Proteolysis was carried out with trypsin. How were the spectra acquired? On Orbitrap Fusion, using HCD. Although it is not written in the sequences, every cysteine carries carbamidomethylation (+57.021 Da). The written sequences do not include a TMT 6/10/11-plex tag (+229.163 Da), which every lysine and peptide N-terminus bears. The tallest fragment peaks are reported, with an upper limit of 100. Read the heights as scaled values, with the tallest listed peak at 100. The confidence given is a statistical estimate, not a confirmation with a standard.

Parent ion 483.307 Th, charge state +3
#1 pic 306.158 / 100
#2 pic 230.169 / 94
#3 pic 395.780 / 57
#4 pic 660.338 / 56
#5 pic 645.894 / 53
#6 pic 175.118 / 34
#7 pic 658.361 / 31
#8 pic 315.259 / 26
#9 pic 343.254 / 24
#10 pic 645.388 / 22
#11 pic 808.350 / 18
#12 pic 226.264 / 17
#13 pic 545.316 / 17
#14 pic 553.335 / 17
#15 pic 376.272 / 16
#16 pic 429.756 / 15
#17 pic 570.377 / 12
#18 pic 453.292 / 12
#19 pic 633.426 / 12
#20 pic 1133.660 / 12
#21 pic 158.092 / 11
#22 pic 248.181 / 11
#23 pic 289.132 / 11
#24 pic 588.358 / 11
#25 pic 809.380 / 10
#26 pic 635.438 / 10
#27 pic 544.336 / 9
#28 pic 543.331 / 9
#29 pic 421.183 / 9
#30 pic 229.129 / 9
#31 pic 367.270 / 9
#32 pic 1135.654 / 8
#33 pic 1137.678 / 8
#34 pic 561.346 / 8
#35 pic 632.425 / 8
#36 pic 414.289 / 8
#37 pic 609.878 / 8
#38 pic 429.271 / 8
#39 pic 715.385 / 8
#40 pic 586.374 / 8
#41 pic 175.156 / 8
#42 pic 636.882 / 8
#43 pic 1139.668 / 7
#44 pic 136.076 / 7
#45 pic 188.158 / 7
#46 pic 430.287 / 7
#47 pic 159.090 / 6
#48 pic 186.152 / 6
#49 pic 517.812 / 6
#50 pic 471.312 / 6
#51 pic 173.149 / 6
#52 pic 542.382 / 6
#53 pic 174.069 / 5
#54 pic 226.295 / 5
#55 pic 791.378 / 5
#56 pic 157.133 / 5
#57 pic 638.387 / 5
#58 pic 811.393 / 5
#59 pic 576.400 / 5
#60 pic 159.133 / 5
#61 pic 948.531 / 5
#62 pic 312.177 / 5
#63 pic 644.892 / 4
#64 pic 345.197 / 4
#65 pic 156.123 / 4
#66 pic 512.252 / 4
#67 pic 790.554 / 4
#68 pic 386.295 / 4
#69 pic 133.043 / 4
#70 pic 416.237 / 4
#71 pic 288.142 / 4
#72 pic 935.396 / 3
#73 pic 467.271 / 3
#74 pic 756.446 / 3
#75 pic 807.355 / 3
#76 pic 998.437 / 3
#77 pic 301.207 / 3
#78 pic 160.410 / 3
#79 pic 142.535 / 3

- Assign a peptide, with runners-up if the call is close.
  #1 LAEN[+0.9840]GKK [highly likely]
#2 IAEN[+0.9840]GKK [less likely]

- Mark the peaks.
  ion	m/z
y1	376.272
y2++	367.270
y3	790.554
y3++	395.780
y4++	453.292
y5++	517.812
y6++	553.335
b1	343.254
b2	414.289
b3	543.331
b4	658.361
b5	715.385
y6-H2O++	544.336
a1	315.259
a2	386.295
whole tag	230.169

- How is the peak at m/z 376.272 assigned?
  That's y1 at m/z 376.272, in other words the last residue (K), charge 1+.

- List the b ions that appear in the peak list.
  b1, b2, b3, b4 and b5.

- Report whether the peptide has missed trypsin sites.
  Total missed: 1 (after K6).